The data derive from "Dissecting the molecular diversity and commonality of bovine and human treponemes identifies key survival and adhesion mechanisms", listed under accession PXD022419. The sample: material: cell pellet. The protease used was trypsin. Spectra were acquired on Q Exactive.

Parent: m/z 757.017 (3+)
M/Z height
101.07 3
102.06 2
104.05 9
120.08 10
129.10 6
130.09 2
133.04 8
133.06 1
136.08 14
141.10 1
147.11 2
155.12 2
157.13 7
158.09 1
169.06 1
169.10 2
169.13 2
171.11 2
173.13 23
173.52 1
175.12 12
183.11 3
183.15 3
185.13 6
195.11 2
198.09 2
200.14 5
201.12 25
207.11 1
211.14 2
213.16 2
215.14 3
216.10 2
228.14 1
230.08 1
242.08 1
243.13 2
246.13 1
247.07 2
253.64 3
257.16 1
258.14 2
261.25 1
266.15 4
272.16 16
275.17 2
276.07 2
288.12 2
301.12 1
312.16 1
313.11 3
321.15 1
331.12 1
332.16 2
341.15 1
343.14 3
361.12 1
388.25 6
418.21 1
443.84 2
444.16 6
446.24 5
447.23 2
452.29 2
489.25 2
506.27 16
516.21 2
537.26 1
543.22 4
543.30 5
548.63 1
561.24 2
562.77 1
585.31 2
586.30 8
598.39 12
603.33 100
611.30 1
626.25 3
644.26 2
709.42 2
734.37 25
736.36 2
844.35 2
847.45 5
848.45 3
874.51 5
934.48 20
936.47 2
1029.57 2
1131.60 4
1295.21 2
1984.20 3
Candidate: MDNTVTVEGDC[Carbamidomethyl]LSLMPPAYR (good, 90%)
Modified residues: carbamidomethylation on C11
Chemical formula: C95H153N25O33S3
Matched intensity: 64%
Bonds covered: 9 of 19
Precursor neutral mass: 2268.029 Da
Order not shown by the fragments: M1-D2, T4-V5, T6-L12, P17-Y19
Peak annotations: 603.33: y5 | 734.37: y6 | 201.12: internal TV | 173.13: internal TV-CO | 934.48: y8 | 506.27: y4 | 136.08: immonium Y | 175.12: y1 | 104.05: immonium M | 586.30: y5-NH3 | 133.04: immonium C(cam) | 444.16: b4-H2O | 847.45: y7 | 266.15: internal PPA | 543.22: b5-H2O | 313.11: internal DNT-H2O | 183.11: internal TV-H2O | 253.64: y4++ | 198.09: internal NT-H2O | 489.25: y4-NH3 | 216.10: internal NT | 102.06: immonium E | 247.07: b2 | 169.10: internal PA | 561.24: b5 | 276.07: internal DC[Carbamidomethyl] | 195.11: internal PP | 361.12: b3 | 158.09: y1-NH3 | 141.10: internal PA-CO | 230.08: internal DN | 321.15: y2-NH3 | 331.12: internal DNT